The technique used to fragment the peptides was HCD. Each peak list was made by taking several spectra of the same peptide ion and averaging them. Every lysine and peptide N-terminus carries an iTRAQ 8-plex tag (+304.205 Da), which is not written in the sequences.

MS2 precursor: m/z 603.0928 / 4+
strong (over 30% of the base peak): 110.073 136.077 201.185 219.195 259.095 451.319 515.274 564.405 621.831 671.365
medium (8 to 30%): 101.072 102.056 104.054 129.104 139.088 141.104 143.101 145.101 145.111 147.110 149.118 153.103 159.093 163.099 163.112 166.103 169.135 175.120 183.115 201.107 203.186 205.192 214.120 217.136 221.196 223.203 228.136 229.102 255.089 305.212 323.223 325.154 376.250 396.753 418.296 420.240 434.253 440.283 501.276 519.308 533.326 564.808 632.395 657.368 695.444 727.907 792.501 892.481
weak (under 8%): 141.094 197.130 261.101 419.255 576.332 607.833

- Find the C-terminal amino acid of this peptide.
  Lysine (K).

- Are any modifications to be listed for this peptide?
  No, nothing to report.

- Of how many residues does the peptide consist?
  The peptide is 15 residues long.

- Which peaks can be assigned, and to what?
  immonium E = 102.056, immonium M = 104.054, immonium H = 110.073, immonium Y = 136.077, internal-PM-CO = 201.107, internal-VN = 214.120, internal-PM = 229.102, intact tag = 305.212, y4^2+ = 396.753, b1 = 420.240, y1 = 451.319, b6^2+ = 515.274, b2 = 519.308, y2 = 564.405, b7^2+ = 564.808, b8^2+ = 621.831, b3 = 632.395, b9^2+ = 671.365, y3 = 695.444, b10^2+ = 727.907, y4 = 792.501, b5 = 892.481

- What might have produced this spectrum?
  {"DVLMEHVNVLYPMLK": "99%"}

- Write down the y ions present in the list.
  y1, y2, y3 and y4.

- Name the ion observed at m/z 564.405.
  You are looking at y2 at m/z 564.405, which corresponds to the last 2 residues (LK), charge 1+.